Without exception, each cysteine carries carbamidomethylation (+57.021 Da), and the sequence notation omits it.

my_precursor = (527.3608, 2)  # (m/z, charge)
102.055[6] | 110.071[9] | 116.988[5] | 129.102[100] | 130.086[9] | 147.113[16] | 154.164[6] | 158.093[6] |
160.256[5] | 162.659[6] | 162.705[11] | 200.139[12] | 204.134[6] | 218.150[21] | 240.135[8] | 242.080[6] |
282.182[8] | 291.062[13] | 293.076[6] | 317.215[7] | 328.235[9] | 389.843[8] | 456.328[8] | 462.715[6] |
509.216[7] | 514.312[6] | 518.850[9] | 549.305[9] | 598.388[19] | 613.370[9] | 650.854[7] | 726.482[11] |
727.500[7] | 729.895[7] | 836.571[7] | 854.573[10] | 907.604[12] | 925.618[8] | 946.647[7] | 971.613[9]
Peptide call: KAKKPALVAK (confidence 99%)
Mods: none; Molecular formula: C49H92N14O11; Mass error: +0.0 ppm; Stretches of unproven order: P5-L7
Assigned peaks: 129.10 (y1-H2O) | 130.09 (y1-NH3) | 147.11 (y1) | 200.14 (b2) | 218.15 (y2) | 282.18 (int. PAL) | 317.22 (y3) | 328.24 (b3) | 456.33 (b4) | 518.85 (precursor-NH3 2+) | 598.39 (y6) | 726.48 (y7) | 836.57 (b8) | 854.57 (y8) | 907.60 (b9) | 925.62 (y9)

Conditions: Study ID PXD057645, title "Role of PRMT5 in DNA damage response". Organism(s): Homo sapiens. The peptides result from digestion with trypsin. MS instrument: Orbitrap Exploris 240 | fragmentation: HCD.